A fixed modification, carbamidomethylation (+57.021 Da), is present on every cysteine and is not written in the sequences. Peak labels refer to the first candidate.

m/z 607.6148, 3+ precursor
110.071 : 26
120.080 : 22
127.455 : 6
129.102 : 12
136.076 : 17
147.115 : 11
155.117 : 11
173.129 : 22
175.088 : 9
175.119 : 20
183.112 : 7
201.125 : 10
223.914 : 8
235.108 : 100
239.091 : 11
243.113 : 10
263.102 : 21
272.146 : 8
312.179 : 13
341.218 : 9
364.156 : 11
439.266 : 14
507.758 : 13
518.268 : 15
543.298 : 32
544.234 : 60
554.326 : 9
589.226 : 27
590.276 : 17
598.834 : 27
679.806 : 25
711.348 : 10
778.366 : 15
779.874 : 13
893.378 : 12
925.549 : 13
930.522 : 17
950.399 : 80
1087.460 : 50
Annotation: {"175.119": "y1 +R", "518.268": "y4 +QSQ", "893.378": "y7 +DME", "950.399": "y8 +G", "1087.460": "y9 +H", "544.234": "y9++", "679.806": "y12++ +SAI", "779.874": "y14++ +TV", "263.102": "b2 +DF", "364.156": "b3 +T", "235.108": "a2", "173.129": "internal-TV-CO", "183.112": "internal-TV-H2O", "201.125": "internal-TV", "110.071": "imm. H", "120.080": "imm. F"}
Sequence: DFTVSAIHGDMEQSQR
ID confidence: 0.99
Lower-ranked matches: n/a
Modified residues: none
Molecular formula: C75H117N23O28S
Theoretical neutral mass: 1819.8159 Da
Explained intensity: 61%
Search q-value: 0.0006
Observed mass: 1819.823 Da

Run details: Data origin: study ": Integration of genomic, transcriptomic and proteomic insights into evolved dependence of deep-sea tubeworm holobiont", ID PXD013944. The sample: organism: Paraescarpia echinospica with endosymbiont; material: trophosome; setting: deep-sea cold seep. The digestion used trypsin. Instrument: LTQ Orbitrap.